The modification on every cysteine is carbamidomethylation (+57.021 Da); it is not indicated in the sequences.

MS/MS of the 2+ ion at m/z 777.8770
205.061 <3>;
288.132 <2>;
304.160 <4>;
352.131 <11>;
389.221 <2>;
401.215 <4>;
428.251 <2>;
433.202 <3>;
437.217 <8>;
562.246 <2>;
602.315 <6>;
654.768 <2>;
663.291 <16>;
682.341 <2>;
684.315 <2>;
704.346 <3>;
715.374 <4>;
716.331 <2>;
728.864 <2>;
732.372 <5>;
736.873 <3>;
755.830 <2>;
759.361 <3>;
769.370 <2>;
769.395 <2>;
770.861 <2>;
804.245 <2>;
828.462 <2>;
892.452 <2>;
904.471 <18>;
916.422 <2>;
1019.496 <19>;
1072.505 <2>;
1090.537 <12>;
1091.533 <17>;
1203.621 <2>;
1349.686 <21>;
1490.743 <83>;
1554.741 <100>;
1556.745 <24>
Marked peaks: {"304.160": "y2 +ER", "433.202": "y3 +E", "562.246": "y4 +E", "663.291": "y5 +T", "904.471": "y7 +KL", "1019.496": "y8 +D", "1090.537": "y9 +A", "1203.621": "y10 +I", "602.315": "y10^2", "205.061": "b2 +GM(ox)", "352.131": "b3 +F", "892.452": "b8", "288.132": "b3-CH4SO", "401.215": "b4-CH4SO", "715.374": "b7-CH4SO", "828.462": "b8-CH4SO", "769.370": "p-NH3^2", "1554.741": "p", "428.251": "internal-IADK"}
Suggested sequence: GM(ox)FIADKLTEEER
Probability: 0.99
Competing matches: none
Chemical formula: C66H107N17O24S
Calculated mass: 1553.7396 Da

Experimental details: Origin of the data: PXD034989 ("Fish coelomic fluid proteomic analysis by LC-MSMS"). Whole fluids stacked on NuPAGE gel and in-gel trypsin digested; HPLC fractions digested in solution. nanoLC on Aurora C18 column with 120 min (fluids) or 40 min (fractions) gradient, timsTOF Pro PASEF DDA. Peptides were generated by digestion with trypsin. The spectra were recorded on timsTOF Pro.